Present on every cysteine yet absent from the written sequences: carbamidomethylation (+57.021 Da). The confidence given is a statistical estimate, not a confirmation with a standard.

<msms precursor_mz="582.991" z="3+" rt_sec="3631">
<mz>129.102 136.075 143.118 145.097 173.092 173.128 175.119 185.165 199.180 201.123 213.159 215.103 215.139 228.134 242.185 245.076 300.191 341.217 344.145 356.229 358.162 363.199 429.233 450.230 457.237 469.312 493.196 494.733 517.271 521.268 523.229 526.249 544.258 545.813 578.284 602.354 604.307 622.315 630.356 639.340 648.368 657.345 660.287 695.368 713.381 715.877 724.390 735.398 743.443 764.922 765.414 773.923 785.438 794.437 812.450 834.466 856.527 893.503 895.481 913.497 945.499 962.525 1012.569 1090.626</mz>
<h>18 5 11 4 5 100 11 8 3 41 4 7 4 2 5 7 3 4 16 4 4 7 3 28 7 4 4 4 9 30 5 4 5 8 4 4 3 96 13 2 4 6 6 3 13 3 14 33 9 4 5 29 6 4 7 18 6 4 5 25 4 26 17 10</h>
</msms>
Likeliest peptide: SIVDEIKQVLTASSSR[Methyl]
Reliability: 0.85
Other contenders: -
Chemical formula: C74H131N21O27
Calculated monoisotopic mass: 1745.9523 Da
Explained intensity: 80%
Observed mass: 1745.951 Da
Order not shown by the fragments: S1-I2, D4-E5, S14-R16
Marked peaks:
a2: 173.128
y6: 622.315
b2: 201.123
y7: 735.398
y5: 521.268
y14++: 773.923
y4: 450.230
y9: 962.525
b8: 913.497
y8: 834.466
b9: 1012.569
int(VDE): 344.145
y13++: 724.390
y10: 1090.626
int(IV-CO): 185.165
y10++: 545.813
int(DE): 245.076
int(VD): 215.103
y3: 363.199
b6: 657.345
b7: 785.438
b5: 544.258
y14-NH3++: 765.414
int(IK): 242.185
b8-H2O: 895.481
int(TA): 173.092
int(IV): 213.159
b5-H2O: 526.249
y14-H2O++: 764.922
int(LT): 215.139
int(IKQV): 469.312
int(QVL): 341.217
int(TA-CO): 145.097
int(KQV): 356.229
int(DEI): 358.162
y9-NH3: 945.499
y11++: 602.354
y6-H2O: 604.307
b3: 300.191
y13-NH3++: 715.877
int(QV): 228.134
b6-H2O: 639.340

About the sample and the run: Peptides were generated by digestion with trypsin. The experiment used Q Exactive HF as its mass spectrometer.